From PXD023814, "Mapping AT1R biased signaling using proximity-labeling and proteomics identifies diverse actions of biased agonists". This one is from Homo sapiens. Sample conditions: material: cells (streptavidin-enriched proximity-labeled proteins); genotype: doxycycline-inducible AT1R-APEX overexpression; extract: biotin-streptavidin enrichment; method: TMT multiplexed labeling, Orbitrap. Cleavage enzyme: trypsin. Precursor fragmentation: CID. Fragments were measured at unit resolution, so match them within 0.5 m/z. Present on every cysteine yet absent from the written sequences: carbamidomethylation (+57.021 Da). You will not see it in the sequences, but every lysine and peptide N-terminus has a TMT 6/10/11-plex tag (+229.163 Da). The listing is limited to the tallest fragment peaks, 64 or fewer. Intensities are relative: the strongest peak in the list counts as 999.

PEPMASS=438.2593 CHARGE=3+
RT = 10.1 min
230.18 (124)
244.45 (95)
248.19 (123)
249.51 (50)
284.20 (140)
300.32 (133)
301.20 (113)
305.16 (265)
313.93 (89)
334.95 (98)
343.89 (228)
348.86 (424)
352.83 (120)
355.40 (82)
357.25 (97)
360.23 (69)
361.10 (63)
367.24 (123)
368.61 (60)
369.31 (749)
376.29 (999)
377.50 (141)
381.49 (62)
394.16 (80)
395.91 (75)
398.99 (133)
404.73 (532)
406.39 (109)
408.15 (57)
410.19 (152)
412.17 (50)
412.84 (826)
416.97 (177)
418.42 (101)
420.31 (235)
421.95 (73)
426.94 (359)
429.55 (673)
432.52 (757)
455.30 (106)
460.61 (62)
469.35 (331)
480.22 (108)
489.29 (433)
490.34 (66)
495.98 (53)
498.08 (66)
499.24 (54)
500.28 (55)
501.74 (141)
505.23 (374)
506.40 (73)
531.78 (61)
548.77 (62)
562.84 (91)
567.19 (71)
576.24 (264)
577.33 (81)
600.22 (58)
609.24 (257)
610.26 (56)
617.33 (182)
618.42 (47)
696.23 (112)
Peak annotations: y1 +K at 376.29 | y2 +E at 505.23 | y3 +A at 576.24 | y4++ +Q at 352.83 | b1 +H at 367.24 | b2 +L at 480.22 | b3 +E at 609.24 | b3++ at 305.16 | b4++ +Q at 369.31 | b5++ +A at 404.73 | b6++ +E at 469.35 | precursor-H2O+++ at 432.52 | y2 13C at 506.40 | y3 13C at 577.33 | b3 13C at 610.26
Possible sequences:
1. HLEQAEK (confidence 99%)
Modifications: only the fixed ones; Molecular formula: C52[13C]8H99N13[15N]2O17; Theoretical neutral mass: 1311.7552 Da; Mass error: +0.6 ppm; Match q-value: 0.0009; Taxon: Homo sapiens; Measured neutral mass: 1311.756 Da; Peptide ends: one end was not made by the enzyme; Residues the ladder does not order: none